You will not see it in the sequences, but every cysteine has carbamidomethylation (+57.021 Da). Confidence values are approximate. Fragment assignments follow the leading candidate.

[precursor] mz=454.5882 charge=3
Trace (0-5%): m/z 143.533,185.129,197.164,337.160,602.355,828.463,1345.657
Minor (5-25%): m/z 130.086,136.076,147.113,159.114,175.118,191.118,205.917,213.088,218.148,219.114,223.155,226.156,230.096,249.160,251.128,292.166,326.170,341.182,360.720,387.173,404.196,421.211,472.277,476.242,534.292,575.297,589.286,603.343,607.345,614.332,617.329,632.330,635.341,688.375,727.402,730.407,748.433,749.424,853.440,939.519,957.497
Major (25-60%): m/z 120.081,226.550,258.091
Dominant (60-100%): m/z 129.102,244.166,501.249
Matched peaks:
  147.113 y1 +K
  244.166 y2 +P
  404.196 y3 +C
  501.249 y4 +P
  251.128 y4^2+
  614.332 y5 +L
  828.463 y7 +TL
  534.292 b4
  635.341 b5 +T
  129.102 y1-18
  130.086 y1-17
  226.156 y2-18
  387.173 y3-17
  617.329 b5-18
  730.407 b6-18
  249.160 a2
  607.345 a5
  230.096 internal-PC-28
  258.091 internal-PC
  292.166 internal-YK
  421.211 internal-YKE
  472.277 internal-KETL
  136.076 Imm-Y
Matches:
1. IYKETLLPCPK (99%)
Theoretical neutral mass: 1360.7425 Da
Mass error: +0.2 ppm
Explained intensity: 63%
Bonds covered: 7 of 10
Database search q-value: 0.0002
Residues whose order the peaks leave open: I1-E4

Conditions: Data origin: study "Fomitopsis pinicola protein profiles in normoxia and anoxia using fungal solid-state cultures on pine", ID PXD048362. Species of origin: Fomitopsis pinicola. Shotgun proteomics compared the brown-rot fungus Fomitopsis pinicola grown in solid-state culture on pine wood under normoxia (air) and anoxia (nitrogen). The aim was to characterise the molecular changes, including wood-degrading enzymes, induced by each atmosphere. Proteolytic enzyme: trypsin. Measurements were performed with Orbitrap Exploris 480 as the instrument.